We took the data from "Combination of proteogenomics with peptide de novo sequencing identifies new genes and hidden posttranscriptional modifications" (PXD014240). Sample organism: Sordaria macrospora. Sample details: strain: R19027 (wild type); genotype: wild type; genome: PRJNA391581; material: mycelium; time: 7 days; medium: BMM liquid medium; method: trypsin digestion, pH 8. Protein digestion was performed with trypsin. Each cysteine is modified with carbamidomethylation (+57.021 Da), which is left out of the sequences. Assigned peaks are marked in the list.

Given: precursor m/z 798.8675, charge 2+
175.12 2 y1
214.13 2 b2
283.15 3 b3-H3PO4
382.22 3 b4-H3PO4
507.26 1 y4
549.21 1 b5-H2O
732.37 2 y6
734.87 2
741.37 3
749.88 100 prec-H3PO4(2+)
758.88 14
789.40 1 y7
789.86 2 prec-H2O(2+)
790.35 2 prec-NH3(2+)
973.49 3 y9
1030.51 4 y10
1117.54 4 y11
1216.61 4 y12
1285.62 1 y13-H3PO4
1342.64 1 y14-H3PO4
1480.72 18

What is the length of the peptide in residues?
The peptide is 15 residues long.

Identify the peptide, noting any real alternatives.
RGS(+79.97)VSGPSGPQGQFR - high, 99%

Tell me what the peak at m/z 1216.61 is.
Peak m/z 1216.61 -> y12: the last 12 residues (VSGPSGPQGQFR), charge 1+.